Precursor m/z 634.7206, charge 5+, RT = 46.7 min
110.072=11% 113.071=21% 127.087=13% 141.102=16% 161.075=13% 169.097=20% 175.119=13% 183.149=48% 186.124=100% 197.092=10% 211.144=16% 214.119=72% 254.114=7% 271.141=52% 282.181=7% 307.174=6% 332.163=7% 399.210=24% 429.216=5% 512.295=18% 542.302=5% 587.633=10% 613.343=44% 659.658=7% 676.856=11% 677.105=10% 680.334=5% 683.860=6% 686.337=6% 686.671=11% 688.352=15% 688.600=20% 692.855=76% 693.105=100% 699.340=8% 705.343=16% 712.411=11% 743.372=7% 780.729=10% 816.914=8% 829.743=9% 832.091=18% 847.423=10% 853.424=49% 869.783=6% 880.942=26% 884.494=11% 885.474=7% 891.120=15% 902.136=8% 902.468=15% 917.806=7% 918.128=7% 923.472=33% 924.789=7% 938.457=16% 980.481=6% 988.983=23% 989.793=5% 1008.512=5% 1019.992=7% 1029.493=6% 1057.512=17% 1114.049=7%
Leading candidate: NVGMPIAM[Oxidation]LLHTDGAHERPGGDATVTISHR (about even, 55%); or NVGM[Oxidation]PIAMLLHTDGAHERPGGDATVTISHR (about even, 45%)
Positional isomers that this scan does not fully resolve.
From protein: Bifunctional methylenetetrahydrofolate dehydrogenase/cyclohydrolase, mitochondrial (MTHFD2, P13995)
Fragment annotation (best match):
- a2, 186.124
- b2, 214.119
- b3, 271.141
- y24 3+, 853.424
- int. PI-CO, 183.149
- y5, 613.343
- y26 3+, 923.472
- y17 2+, 880.942
- y3, 399.210
- y19 2+, 988.983
- y4, 512.295
- b20 2+, 1057.512
- int. PI, 211.144
- y18 2+, 938.457
- b13 2+, 705.343
- y25 3+, 891.120
- y1, 175.119
- y8, 884.494
- b19 3+ isotope, 686.671
- y6, 712.411
- H immonium, 110.072
- y17 3+, 587.633
- b2-NH3, 197.092
- y22 3+, 780.729
- y23 3+, 829.743
- y15 2+, 816.914
- b3-NH3, 254.114
- y21 2+, 1114.049
- int. PIA, 282.181
- b19-H2O 2+, 1019.992
- y19 3+, 659.658
- int. IAM[Oxidation], 332.163
- y5 2+, 307.174
- y13 2+, 683.860
- b18 2+, 980.481
- b19 3+, 686.337
- int. PIAM[Oxidation]L, 542.302
- int. PIAM[Oxidation], 429.216

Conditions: The sample comes from Homo sapiens. The enzyme used for digestion was trypsin. Tandem mass spectra were obtained by HCD.